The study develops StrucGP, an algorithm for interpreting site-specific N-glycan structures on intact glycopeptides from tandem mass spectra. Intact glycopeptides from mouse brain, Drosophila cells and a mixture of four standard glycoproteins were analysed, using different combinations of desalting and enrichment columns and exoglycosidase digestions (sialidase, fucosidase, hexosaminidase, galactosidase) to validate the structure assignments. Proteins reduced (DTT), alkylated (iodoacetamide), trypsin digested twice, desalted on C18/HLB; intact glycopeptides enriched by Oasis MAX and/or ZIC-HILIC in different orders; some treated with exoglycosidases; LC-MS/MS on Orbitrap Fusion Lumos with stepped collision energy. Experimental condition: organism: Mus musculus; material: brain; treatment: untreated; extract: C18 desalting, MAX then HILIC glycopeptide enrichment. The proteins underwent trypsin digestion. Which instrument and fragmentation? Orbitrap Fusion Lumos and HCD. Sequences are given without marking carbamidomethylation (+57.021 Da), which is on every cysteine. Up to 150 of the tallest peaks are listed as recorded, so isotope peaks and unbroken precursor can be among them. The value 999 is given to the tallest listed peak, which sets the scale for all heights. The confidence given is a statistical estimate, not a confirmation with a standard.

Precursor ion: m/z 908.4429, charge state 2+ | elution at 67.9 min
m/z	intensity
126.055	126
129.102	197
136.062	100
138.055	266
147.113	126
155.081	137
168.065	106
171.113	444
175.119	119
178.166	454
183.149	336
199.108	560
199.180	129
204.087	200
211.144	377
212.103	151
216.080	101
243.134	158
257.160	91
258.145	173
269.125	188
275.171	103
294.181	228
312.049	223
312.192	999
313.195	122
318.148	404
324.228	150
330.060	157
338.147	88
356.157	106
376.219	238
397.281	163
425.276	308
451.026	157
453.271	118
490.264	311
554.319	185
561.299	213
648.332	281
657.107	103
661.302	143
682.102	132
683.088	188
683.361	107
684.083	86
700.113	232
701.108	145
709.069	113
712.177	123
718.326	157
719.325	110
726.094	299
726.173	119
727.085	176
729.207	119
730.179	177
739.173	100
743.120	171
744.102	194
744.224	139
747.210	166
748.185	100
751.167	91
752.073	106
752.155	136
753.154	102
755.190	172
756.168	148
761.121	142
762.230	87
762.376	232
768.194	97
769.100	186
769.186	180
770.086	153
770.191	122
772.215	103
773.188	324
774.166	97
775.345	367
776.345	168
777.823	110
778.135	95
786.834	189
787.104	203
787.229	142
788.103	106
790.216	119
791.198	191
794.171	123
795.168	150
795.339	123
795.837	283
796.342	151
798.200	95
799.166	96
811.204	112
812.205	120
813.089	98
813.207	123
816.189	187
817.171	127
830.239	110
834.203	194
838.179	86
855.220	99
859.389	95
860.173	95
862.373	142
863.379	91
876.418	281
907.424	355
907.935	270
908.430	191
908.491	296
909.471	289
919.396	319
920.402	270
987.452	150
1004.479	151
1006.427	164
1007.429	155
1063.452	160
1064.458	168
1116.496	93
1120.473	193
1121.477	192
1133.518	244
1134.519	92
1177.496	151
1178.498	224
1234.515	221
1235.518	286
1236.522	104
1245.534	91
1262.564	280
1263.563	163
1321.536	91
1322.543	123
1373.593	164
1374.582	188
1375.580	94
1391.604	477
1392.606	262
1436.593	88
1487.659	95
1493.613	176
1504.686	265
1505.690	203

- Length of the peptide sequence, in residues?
  Residues: 16.

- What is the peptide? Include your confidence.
  TPIIEEEQNNSANTQK
How sure: confident

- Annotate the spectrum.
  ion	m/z
y1-H2O	129.102
y1	147.113
a2	171.113
b2	199.108
y2-H2O	257.160
y2-NH3	258.145
y2	275.171
b3-H2O	294.181
b3	312.192
b3 isotope	313.195
PII internal	324.228
y3	376.219
a4	397.281
b4	425.276
PIIE internal	453.271
y4	490.264
b5	554.319
y5	561.299
y6	648.332
b6	683.361
y7	762.376
y8-NH3	859.389
y8	876.418
y9-NH3	987.452
y9	1004.479
y10-NH3	1116.496
y10	1133.518
y10 isotope	1134.519
y11-NH3	1245.534
y11	1262.564
y11 isotope	1263.563
y12-H2O	1373.593
y12-NH3	1374.582
y12-NH3 isotope	1375.580
y12	1391.604
y12 isotope	1392.606
y13-NH3	1487.659
y13	1504.686
y13 isotope	1505.690

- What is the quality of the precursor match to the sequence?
  Error in ppm: +3.6 (calculated m/z 908.4396).

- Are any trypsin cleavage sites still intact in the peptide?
  No site was missed.

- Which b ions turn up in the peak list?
  b2, b3, b4, b5 and b6.